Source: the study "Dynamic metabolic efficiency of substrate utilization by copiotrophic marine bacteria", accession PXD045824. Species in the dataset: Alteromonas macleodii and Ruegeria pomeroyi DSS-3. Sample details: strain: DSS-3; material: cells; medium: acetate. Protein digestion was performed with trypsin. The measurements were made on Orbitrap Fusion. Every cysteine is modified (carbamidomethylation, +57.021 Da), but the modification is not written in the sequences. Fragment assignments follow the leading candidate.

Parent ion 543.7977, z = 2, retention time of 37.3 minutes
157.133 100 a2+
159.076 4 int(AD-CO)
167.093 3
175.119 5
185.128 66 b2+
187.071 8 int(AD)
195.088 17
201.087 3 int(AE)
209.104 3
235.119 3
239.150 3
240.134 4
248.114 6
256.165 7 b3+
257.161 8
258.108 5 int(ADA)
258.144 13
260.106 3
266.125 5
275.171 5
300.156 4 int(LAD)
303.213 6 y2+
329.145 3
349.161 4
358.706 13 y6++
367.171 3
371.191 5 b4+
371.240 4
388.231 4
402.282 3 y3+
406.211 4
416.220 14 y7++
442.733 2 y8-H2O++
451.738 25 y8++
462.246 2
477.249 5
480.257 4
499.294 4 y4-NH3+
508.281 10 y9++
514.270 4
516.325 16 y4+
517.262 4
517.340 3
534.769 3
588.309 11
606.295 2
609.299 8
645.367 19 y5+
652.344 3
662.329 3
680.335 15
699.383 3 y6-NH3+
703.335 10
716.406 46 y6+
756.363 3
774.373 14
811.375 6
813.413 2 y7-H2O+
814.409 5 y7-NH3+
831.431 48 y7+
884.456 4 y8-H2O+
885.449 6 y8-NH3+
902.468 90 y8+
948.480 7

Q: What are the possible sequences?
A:
- ALADAENVRK | 99%
Likely also present: HGATIEAMQK/2 at m/z 543.27, with 195.088 (b2+) | 266.125 (b3+) | 275.171 (y2+) | 367.171 (b4+) | 406.211 (y3+) | 477.249 (y4+) | 480.257 (b5+) | 606.295 (y5+) | 609.299 (b6+) | 680.335 (b7+) | 811.375 (b8+) | 948.480 (y9+)